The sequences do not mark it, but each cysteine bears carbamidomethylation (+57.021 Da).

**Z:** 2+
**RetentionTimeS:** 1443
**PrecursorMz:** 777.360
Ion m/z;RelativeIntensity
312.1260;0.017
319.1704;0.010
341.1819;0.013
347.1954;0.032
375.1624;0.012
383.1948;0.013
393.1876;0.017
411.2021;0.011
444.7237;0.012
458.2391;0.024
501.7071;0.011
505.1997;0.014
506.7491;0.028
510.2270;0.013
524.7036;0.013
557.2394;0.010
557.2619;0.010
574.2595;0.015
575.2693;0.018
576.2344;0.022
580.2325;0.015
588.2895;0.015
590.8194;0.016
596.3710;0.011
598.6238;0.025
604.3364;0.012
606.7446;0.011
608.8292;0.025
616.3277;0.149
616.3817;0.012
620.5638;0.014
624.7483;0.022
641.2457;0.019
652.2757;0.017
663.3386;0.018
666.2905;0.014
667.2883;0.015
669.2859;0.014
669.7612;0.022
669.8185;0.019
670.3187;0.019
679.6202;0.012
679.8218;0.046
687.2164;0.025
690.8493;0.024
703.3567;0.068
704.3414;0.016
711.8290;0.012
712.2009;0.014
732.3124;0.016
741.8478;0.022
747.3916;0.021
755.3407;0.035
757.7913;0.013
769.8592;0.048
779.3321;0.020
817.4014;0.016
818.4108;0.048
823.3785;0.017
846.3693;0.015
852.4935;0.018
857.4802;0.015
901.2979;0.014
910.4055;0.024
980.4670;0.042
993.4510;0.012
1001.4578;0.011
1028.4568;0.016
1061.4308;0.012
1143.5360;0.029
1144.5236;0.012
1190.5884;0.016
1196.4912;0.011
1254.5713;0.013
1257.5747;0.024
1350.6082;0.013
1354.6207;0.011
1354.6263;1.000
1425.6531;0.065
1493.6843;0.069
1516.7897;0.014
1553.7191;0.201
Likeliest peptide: AGAPGGYYNSPSLDGK
Certainty: 99%
Formula: C68H100N18O24; Bonds covered: 10 of 15; Protein: Conserved hypothetical cytosolic protein (CCNA_01139, A0A0H3C6K4); Location: 391-406; Species: Caulobacter vibrioides; Observed mass: 1552.705 Da; Stretches of unproven order: P11-D14, G15-K16
Peak annotations:
m/z 616.33: y6
m/z 703.36: y7
m/z 817.40: y8
m/z 980.47: y9
m/z 1143.54: y10
m/z 1257.57: y12
m/z 1354.63: y13
m/z 1425.65: y14
m/z 741.85: y15^2
m/z 411.20: b6
m/z 574.26: b7
m/z 1350.61: b14
m/z 704.34: y14-H2O^2
m/z 393.19: b6-H2O
m/z 1553.72: parent
m/z 652.28: internal PGGYYN

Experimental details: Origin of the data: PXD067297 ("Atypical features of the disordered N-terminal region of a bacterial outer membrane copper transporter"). Species: Caulobacter vibrioides NA1000. Peptides were produced with trypsin as the protease. Spectra were acquired on timsTOF Pro.